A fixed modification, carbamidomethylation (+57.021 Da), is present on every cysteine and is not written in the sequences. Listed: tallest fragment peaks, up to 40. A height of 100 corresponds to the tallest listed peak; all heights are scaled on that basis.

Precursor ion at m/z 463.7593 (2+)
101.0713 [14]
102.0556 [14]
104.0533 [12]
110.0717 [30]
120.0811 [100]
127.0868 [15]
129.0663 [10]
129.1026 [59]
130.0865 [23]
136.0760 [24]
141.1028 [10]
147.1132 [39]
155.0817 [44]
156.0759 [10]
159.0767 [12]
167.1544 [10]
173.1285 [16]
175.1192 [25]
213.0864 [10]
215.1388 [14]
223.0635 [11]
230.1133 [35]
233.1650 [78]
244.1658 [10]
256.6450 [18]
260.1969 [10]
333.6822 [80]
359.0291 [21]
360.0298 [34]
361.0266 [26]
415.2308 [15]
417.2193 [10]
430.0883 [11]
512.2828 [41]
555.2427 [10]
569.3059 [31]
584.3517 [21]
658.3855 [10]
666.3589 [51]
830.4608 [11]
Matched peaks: [(147.1132, "y1"), (256.6450, "y5 2+"), (569.3059, "y6"), (333.6822, "y7 2+"), (415.2308, "b4"), (512.2828, "b5"), (666.3589, "b7"), (129.1026, "y1-H2O"), (130.0865, "y1-NH3"), (233.1650, "a2"), (127.0868, "internal PG-CO"), (155.0817, "internal PG"), (120.0811, "imm F")]
Likeliest peptide: FIPGPPGNK (prob. 99%)
Error: +2.0 ppm | Intensity explained: 58% | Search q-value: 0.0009 | From protein: Structural maintenance of chromosomes flexible hinge domain-containing protein 1 (SMCHD1, A6NHR9) | Position in protein: 1224-1232

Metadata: The analysed material came from Homo sapiens. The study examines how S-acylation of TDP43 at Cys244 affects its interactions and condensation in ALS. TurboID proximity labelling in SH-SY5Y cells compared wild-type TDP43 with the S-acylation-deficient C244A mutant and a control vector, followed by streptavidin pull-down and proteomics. The sample: strain: SH-SY5Y; material: cells; genotype: TurboID-TDP43 wild type; extract: streptavidin pull-down. The proteins had been digested by trypsin. Acquisition details: instrument Q Exactive, fragmentation HCD.